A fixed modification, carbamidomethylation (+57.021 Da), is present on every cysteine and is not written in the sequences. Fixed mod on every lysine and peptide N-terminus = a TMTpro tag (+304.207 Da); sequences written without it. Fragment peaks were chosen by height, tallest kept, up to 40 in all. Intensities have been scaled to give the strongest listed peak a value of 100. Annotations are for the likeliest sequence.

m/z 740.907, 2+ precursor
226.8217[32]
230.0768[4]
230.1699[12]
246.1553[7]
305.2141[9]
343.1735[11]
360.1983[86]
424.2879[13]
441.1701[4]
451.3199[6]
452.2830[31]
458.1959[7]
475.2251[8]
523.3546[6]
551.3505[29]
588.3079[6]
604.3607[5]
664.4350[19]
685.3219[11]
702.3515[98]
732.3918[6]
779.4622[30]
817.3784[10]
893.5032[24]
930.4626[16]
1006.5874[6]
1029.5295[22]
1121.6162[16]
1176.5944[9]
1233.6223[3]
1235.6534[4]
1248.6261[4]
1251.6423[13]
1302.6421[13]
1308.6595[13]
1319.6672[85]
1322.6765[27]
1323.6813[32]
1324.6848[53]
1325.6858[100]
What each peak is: 702.3515: y6; 360.1983: y3; 452.2830: b1; 779.4622: b4; 551.3505: b2; 893.5032: b5; 1029.5295: y9; 664.4350: b3; 930.4626: y8; 1121.6162: b7; 424.2879: a1; 343.1735: y3-NH3; 685.3219: y6-NH3; 817.3784: y7; 305.2141: intact tag; 475.2251: y4; 246.1553: y2; 458.1959: y4-NH3; 732.3918: prec-NH3++; 523.3546: a2; 588.3079: y5; 1006.5874: b6; 1235.6534: b8; 230.0768: internal DN
Ranking: {"FVIDNIDNAR": "confident, 99%"}
Modifications: only the fixed ones
Theoretical neutral mass: 1479.8006 Da
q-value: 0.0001
Source protein: Uncharacterized protein (Bd3440, Q6MHU6)
Residues: 174-183
Protein's organism: Bdellovibrio bacteriovorus
Neutral mass: 1479.799 Da

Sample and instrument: The biological material was derived from Bdellovibrio bacteriovorus HD100. The enzyme used for digestion was trypsin. Measurements were performed with Orbitrap Fusion Lumos as the instrument.